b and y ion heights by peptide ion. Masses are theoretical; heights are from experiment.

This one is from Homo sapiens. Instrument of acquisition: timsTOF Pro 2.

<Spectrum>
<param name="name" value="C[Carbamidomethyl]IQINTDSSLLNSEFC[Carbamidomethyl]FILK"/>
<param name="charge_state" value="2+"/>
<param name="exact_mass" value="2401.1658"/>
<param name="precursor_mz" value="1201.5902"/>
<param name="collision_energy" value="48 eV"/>
<MZ>274.122 402.181 515.265 680.380 730.355 827.448 845.382 932.414 1019.446 1043.523 1132.530 1157.566 1245.614 1270.650 1359.657 1383.734 1446.689 1470.766 1672.825</MZ>
<ab>74 78 100 40 38 62 15 71 17 35 18 66 89 40 51 15 15 72 77</ab>
<annotation>"b2" "b3" "b4" "y5" "b6" "y6" "b7" "b8" "b9" "y8" "b10" "y9" "b11" "y10" "b12" "y11" "b13" "y12" "y14"</annotation>
</Spectrum>

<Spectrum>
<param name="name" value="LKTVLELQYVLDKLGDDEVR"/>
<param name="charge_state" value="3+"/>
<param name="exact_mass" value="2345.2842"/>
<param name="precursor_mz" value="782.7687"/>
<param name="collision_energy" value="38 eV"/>
<MZ>403.230 442.302 518.257 580.301 633.284 690.305 711.367 775.396 803.389 831.938 896.460 931.484 953.002 1002.536 1037.059 1046.511 1053.060 1086.594 1159.595 1258.664 1662.870</MZ>
<ab>11 68 68 51 58 17 49 68 67 84 15 31 70 31 74 30 100 11 12 61 64</ab>
<annotation>"y3" "b4" "y4" "y10^2" "y5" "y6" "y12^2" "y13^2" "y7" "y14^2" "y15^2" "y8" "y16^2" "y17^2" "b18^2" "y9" "y18^2" "b19^2" "y10" "y11" "y14"</annotation>
</Spectrum>

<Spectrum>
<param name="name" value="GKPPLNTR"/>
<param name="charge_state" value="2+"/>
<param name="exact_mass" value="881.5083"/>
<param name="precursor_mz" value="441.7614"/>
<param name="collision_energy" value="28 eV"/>
<MZ>276.167 283.176 390.210 503.294 600.346 697.399</MZ>
<ab>3 4 13 23 100 50</ab>
<annotation>"y2" "b3" "y3" "y4" "y5" "y6"</annotation>
</Spectrum>

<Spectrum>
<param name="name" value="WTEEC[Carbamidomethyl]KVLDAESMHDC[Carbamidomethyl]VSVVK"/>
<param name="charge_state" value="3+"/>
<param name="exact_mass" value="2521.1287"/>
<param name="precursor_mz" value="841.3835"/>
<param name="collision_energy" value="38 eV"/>
<MZ>288.134 432.282 472.237 531.350 537.757 546.219 581.266 581.273 616.784 645.794 681.306 681.313 691.381 706.250 724.822 795.369 806.408 844.903 858.871 908.950 916.385 933.413 943.467 988.966 996.400 1045.934 1046.498 1053.487 1074.507 1089.450 1118.008 1138.985 1161.525 1161.539 1168.532 1188.519 1361.619 1476.646</MZ>
<ab>16 19 50 7 40 31 48 46 27 100 29 20 10 10 36 8 23 68 17 31 10 29 9 30 30 9 7 10 16 18 33 24 41 8 33 7 8 24</ab>
<annotation>"b2" "y4" "y8^2" "y5" "y9^2" "b4" "b9^2" "y10^2" "b10^2" "y11^2" "b11^2" "y12^2" "y6" "b5" "b12^2" "y14^2" "y7" "y15^2" "b14^2" "y16^2" "b15^2" "b7" "y8" "y17^2" "b16^2" "b17^2" "b8" "y18^2" "y9" "b18^2" "y19^2" "b19^2" "b9" "y10" "y20^2" "b20^2" "y12" "y13"</annotation>
</Spectrum>

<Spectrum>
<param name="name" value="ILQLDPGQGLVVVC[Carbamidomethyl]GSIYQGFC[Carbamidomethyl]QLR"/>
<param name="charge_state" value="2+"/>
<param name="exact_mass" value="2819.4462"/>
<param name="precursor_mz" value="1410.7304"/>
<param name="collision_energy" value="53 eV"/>
<MZ>355.234 468.318 576.292 583.345 737.419 780.382 865.478 1071.504 1184.588 1332.789 1488.672</MZ>
<ab>17 100 17 93 39 41 39 36 61 17 39</ab>
<annotation>"b3" "b4" "y4" "b5" "b7" "y6" "b8" "y8" "y9" "b13" "y12"</annotation>
</Spectrum>

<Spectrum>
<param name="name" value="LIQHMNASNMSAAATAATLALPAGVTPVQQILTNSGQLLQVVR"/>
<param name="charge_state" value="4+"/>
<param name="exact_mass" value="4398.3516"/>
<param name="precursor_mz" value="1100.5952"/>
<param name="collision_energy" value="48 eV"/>
<MZ>369.192 373.256 501.314 557.322 614.284 614.398 623.333 649.803 685.321 727.482 806.882 842.401 855.541 912.562 947.049 949.467 984.985 997.573 999.595 1113.637 1125.572 1159.663 1214.685 1216.205 1227.561 1251.724 1298.598 1327.769 1440.672 1440.853 1568.912</MZ>
<ab>27 51 53 73 13 62 22 40 25 51 31 22 23 16 35 82 61 45 11 62 100 67 24 91 24 33 41 13 11 79 36</ab>
<annotation>"b6^2" "y3" "y4" "y10^2" "b11^2" "y5" "b5" "b12^2" "b13^2" "y6" "b16^2" "b17^2" "y7" "y8" "y17^2" "b19^2" "b20^2" "y18^2" "y9" "y10" "b23^2" "y22^2" "y11" "y23^2" "b11" "y24^2" "b12" "y12" "b14" "y13" "y14"</annotation>
</Spectrum>

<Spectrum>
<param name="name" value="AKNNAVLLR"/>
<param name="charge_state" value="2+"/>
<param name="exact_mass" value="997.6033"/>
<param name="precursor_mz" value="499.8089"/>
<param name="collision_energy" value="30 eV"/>
<MZ>200.139 314.182 401.287 499.262 500.355 571.393 598.331 685.436 799.478</MZ>
<ab>70 17 46 17 44 43 11 70 100</ab>
<annotation>"b2" "b3" "y3" "b5" "y4" "y5" "b6" "y6" "y7"</annotation>
</Spectrum>

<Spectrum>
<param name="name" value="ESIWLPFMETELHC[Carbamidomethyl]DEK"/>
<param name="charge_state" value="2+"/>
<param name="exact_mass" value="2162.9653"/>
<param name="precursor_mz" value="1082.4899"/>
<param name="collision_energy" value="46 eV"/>
<MZ>276.155 330.166 391.182 516.245 551.213 629.329 688.272 726.382 801.356 873.451 1031.446 1160.489 1291.529 1363.624 1438.598 1535.651 1648.734</MZ>
<ab>22 49 22 96 100 68 36 27 9 21 10 23 24 24 36 43 12</ab>
<annotation>"y2" "b3" "y3" "b4" "y4" "b5" "y5" "b6" "y6" "b7" "y8" "y9" "y10" "b11" "y11" "y12" "y13"</annotation>
</Spectrum>

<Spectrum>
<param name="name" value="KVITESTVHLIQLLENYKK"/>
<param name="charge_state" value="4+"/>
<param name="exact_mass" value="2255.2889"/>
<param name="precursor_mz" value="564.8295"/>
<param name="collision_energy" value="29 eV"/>
<MZ>228.171 341.255 438.271 442.302 498.280 552.314 554.822 571.345 675.393 681.357 794.441 907.525 958.528 995.552 1035.583 1148.667 1221.720 1261.751</MZ>
<ab>45 15 45 50 70 44 100 28 52 28 7 18 31 10 16 18 9 18</ab>
<annotation>"b2" "b3" "y3" "b4" "b9^2" "y4" "b10^2" "b5" "b12^2" "y5" "y6" "y7" "y16^2" "b9" "y8" "y9" "b11" "y10"</annotation>
</Spectrum>

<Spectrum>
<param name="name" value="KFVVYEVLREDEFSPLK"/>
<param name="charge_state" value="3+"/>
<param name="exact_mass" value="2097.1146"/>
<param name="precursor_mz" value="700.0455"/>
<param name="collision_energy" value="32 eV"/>
<MZ>276.171 357.250 375.239 444.282 474.307 482.735 591.350 617.327 637.371 666.862 689.872 731.383 812.914 862.449 871.443 911.983 964.462 976.512 985.517 1233.647 1461.758</MZ>
<ab>21 30 29 69 26 58 39 52 55 46 9 59 57 19 23 68 69 48 100 32 27</ab>
<annotation>"b2" "y3" "b3" "y4" "b4" "y8^2" "y5" "y10^2" "b5" "y11^2" "b11^2" "y12^2" "y13^2" "y14^2" "b14^2" "y15^2" "y8" "b16^2" "y16^2" "y10" "y12"</annotation>
</Spectrum>

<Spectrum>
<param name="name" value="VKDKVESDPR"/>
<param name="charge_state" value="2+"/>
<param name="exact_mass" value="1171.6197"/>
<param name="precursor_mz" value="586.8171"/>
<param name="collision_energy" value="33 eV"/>
<MZ>272.172 343.198 471.293 570.361 699.404 702.342 786.436 830.437 901.463 945.464</MZ>
<ab>100 33 46 22 43 10 46 32 20 53</ab>
<annotation>"y2" "b3" "b4" "b5" "b6" "y6" "b7" "y7" "b8" "y8"</annotation>
</Spectrum>